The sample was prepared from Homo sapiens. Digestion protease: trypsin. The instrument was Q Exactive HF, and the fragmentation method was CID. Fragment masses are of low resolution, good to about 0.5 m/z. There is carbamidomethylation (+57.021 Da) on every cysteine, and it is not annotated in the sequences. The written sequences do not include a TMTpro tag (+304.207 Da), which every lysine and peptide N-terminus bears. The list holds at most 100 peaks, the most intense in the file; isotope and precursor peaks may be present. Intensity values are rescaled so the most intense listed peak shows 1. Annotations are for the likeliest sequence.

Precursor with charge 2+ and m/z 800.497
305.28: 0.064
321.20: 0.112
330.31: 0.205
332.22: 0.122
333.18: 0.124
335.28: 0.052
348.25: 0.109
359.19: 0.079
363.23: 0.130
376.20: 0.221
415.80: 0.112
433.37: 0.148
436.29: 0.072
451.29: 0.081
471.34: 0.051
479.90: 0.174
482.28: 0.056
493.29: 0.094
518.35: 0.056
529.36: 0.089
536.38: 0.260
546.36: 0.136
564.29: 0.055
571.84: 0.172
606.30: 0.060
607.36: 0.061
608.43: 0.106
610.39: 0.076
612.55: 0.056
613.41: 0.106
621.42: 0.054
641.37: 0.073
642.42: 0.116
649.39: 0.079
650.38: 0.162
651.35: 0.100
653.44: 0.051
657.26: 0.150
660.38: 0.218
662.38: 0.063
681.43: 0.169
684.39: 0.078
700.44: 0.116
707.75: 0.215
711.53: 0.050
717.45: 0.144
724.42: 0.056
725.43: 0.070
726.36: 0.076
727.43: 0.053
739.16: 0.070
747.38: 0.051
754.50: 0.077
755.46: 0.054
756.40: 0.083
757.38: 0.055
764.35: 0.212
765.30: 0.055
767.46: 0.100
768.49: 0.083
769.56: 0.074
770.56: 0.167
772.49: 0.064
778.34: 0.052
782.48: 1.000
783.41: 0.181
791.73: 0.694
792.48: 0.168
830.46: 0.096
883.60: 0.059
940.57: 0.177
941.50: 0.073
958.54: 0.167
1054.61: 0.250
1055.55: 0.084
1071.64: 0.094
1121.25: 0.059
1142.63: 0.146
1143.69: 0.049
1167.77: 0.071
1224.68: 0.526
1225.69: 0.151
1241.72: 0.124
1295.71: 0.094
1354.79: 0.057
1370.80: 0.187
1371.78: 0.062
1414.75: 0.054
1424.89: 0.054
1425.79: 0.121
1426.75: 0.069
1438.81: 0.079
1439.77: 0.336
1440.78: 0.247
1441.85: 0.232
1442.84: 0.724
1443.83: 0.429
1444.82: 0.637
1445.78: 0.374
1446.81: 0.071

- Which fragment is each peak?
  * 359.19 = y(3)
* 529.36 = y(5)
* 642.42 = y(6)
* 770.56 = y(7)
* 883.60 = y(8)
* 1054.61 = y(10)
* 1167.77 = y(11)
* 1224.68 = y(12)
* 376.20 = b(1)
* 433.37 = b(2)
* 546.36 = b(3)
* 660.38 = b(4)
* 717.45 = b(5)
* 830.46 = b(6)
* 958.54 = b(7)
* 1071.64 = b(8)
* 1142.63 = b(9)
* 1241.72 = b(10)
* 1354.79 = b(11)
* 1425.79 = b(12)
* 700.44 = b(5)-NH3
* 348.25 = a(1)
* 518.35 = a(3)
* 940.57 = y(9) or b(7)-H2O
* 791.73 = parent-H2O++
* 1055.55 = y(10) M+1
* 1143.69 = b(9) M+1
* 1225.69 = y(12) M+1
* 1426.75 = b(12) M+1

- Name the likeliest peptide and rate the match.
  AGLNGLQLAVLAR, near certain, 99%

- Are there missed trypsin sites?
  Missed sites: 0.

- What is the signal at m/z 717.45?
  m/z 717.45 corresponds to b(5), i.e. the first 5 residues (AGLNG), charge 1+.

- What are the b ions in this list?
  b1, b2, b3, b4, b5, b6, b7, b8, b9, b10, b11 and b12.

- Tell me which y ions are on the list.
  y3, y5, y6, y7, y8, y10, y11 and y12.